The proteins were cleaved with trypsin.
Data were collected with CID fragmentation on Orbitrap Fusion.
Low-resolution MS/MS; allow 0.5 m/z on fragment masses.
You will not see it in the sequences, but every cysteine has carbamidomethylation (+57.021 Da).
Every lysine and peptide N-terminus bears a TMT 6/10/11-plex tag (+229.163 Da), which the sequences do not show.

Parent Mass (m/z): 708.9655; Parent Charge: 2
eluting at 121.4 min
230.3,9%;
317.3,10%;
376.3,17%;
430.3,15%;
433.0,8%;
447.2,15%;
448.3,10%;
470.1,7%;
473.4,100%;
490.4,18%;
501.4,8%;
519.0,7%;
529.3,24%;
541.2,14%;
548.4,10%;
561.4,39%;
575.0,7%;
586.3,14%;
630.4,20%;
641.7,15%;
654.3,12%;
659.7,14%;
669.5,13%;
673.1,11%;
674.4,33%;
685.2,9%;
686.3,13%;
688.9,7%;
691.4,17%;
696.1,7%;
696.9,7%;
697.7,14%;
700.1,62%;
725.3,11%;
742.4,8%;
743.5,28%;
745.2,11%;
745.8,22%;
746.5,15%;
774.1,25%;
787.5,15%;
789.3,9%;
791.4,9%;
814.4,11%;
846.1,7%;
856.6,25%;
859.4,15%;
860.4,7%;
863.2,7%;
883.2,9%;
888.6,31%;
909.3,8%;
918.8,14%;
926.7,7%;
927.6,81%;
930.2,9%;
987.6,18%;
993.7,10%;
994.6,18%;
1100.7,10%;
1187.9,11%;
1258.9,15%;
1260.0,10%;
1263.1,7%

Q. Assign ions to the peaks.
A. 376.3 (y1), 490.4 (y2), 561.4 (y3), 674.4 (y4), 787.5 (y5), 888.6 (y6), 987.6 (y7), 1100.7 (y8), 430.3 (b2), 529.3 (b3), 630.4 (b4), 743.5 (b5), 856.6 (b6), 927.6 (b7), 473.4 (y2-NH3), 501.4 (a3), 700.1 (precursor-H2O(2+))

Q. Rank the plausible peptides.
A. SLVTLLANK
Posterior probability: 99%

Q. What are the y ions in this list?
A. y1, y2, y3, y4, y5, y6, y7 and y8.

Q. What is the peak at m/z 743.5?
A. Peak at m/z 743.5, assigned b5: the first 5 residues (SLVTL), charge 1+.

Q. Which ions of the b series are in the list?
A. b2, b3, b4, b5, b6 and b7.